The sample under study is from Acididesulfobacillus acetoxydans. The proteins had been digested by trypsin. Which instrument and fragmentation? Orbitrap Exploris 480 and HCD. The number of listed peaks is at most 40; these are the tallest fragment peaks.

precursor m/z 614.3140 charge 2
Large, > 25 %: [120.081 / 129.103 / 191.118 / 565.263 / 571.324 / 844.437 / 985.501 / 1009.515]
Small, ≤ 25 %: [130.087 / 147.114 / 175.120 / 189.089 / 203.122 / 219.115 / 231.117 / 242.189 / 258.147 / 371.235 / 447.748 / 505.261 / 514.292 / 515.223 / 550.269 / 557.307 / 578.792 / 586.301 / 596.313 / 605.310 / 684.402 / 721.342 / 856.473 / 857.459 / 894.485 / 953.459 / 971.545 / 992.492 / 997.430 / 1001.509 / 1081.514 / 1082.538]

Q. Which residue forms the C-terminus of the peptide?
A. Lysine, written K.

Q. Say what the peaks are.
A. y1 +K = 147.114 | y7 = 894.485 | y7^2 = 447.748 | y8 +D = 1009.515 | y8^2 = 505.261 | y9^2 +F = 578.792 | b2 +AF = 219.115 | b8 = 953.459 | b9 +Q = 1081.514 | y1-H2O = 129.103 | y1-NH3 = 130.087 | y2-NH3 = 258.147 | y8-NH3 = 992.492 | a2 = 191.118 | precursor-H2O^2 = 605.310 | immonium F = 120.081

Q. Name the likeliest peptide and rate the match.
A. AFDTNRFTQK
ID confidence: almost certain, 99%